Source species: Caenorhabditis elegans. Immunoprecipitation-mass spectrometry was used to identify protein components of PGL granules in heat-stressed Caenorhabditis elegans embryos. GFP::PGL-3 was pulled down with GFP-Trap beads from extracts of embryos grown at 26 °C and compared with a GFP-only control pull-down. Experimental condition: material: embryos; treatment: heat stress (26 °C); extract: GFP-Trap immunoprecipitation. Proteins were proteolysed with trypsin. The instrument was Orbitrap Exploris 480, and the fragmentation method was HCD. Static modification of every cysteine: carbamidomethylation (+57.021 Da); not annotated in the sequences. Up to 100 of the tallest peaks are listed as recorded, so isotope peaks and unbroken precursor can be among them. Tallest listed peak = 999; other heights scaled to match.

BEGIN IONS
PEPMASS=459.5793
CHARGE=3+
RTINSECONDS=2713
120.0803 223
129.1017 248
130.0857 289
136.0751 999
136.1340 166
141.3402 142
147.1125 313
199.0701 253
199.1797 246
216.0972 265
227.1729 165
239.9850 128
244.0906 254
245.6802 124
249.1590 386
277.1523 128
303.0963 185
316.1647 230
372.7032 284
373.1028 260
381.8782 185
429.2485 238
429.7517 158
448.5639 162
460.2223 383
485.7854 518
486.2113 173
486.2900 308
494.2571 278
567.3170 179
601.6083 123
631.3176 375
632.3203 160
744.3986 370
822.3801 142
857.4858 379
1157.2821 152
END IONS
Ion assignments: 147.1125 is y1 +K, 494.2571 is y4 +AFE, 631.3176 is y5 +H, 316.1647 is y5^2, 744.3986 is y6 +L, 372.7032 is y6^2, 857.4858 is y7 +L, 429.2485 is y7^2, 485.7854 is y8^2 +L, 567.3170 is y9^2 +Y, 244.0906 is b2 +NE, 129.1017 is y1-H2O, 130.0857 is y1-NH3, 216.0972 is a2, 199.1797 is int(LL-CO), 227.1729 is int(LL), 249.1590 is int(YL-CO), 277.1523 is int(YL), 120.0803 is Imm-F, 136.0751 is Imm-Y, 429.7517 is y7^2+i, 486.2900 is y8^2+i, 632.3203 is y5+i
First choice: NEYLLLHAFEK (firm)
Elemental formula: C65H97N15O18
Theoretical neutral mass: 1375.7136 Da
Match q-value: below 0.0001
Protein: DNA polymerase (pola-1, C7IVS4)
Taxon: Caenorhabditis elegans
Observed mass: 1375.716 Da
Order taken from the database: N1-E2, A8-E10